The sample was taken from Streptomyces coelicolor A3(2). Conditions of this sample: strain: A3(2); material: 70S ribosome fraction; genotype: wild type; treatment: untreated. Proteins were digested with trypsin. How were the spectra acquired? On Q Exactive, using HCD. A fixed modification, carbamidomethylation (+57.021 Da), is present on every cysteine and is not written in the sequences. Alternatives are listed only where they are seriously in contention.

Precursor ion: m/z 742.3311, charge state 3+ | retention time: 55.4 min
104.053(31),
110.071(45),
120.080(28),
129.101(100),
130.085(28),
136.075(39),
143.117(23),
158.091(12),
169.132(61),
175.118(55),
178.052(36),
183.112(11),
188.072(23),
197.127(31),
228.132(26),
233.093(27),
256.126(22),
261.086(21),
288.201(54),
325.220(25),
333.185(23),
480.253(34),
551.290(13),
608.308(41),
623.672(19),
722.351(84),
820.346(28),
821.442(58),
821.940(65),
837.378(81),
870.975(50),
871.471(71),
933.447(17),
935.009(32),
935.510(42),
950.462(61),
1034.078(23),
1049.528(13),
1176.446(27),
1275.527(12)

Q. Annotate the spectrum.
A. y1 175.118; y3 333.185; y4 480.253; y5 551.290; y6 608.308; y7 722.351; y8 837.378; y9 950.462; y10 1049.528; b2 261.086; b10 1176.446; b11 1275.527; y1-17 158.091; y8-17 820.346; a2 233.093; immonium M 104.053; immonium H 110.071; immonium F 120.080; immonium Y 136.075

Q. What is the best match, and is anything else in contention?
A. MENETHYAEAVIDNGAFGTR
Chance of being right: 0.99

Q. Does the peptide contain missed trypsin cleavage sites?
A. None.

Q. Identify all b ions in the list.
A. b2, b10 and b11.

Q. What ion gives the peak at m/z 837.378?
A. The peak at m/z 837.378 comes from y8, that is, the last 8 residues (DNGAFGTR), charge 1+.

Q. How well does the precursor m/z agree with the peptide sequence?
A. The error is -6.3 ppm relative to the theoretical m/z of 742.3358.